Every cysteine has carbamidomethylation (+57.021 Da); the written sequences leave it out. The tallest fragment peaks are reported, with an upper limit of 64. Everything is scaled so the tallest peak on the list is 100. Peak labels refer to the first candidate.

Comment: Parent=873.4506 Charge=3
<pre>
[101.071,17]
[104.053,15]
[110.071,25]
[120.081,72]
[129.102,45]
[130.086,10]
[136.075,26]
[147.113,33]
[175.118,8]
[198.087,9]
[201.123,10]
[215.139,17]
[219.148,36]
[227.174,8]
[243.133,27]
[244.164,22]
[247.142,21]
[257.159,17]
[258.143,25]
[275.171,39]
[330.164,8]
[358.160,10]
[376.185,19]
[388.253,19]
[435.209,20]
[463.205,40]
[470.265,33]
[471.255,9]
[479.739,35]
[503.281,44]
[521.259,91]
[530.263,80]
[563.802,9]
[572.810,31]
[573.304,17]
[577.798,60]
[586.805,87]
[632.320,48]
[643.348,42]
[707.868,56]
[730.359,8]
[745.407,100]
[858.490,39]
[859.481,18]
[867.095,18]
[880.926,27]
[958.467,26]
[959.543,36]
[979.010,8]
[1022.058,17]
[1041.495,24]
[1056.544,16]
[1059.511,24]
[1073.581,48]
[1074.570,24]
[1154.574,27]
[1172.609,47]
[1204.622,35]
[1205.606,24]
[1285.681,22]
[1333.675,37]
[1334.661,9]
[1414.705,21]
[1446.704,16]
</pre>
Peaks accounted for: 147.113: y1 +K, 275.171: y2 +Q, 388.253: y3 +I, 503.281: y4 +D, 632.320: y5 +E, 745.407: y6 +L, 858.490: y7 +I, 959.543: y8 +T, 1073.581: y9 +N, 1204.622: y10 +M, 1333.675: y11 +E, 463.205: b4, 730.359: b7 +PGL, 958.467: b9 +LD, 479.739: b9 2+, 1059.511: b10 +T, 530.263: b10 2+, 1172.609: b11 +L, 586.805: b11 2+, 1285.681: b12 +I, 643.348: b12 2+, 1414.705: b13 +E, 707.868: b13 2+, 880.926: b16 2+ +MNT, 129.102: y1-H2O, 130.086: y1-NH3, 257.159: y2-H2O, 258.143: y2-NH3, 1056.544: y9-NH3, 1041.495: b10-H2O, 521.259: b10-H2O 2+, 1154.574: b11-H2O, 577.798: b11-H2O 2+, 435.209: a4, 215.139: int TL, 227.174: int LL, 243.133: int IE, 330.164: int LDT, 358.160: int LED, 101.071: imm. Q, 104.053: imm. M, 110.071: imm. H
Proposed peptides:
  STHHPGLLDTLIEMNTILEDIQK 99%
Formula: C114H188N30O38S
Theoretical neutral mass: 2617.3422 Da
Precursor mass error: -4.6 ppm
Matched intensity: 76%
Bond coverage: 16 of 22
Organism: Homo sapiens
Precursor neutral mass: 2617.330 Da
Order not fixed by the main ion series: S1-H4, P5-L7, L8-D9

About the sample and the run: This sample is of Homo sapiens origin. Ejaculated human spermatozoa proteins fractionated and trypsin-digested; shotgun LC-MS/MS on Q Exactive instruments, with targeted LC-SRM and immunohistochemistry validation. Recorded for this sample: material: ejaculated spermatozoa. The proteins had been digested by trypsin. Ion dissociation was performed by HCD.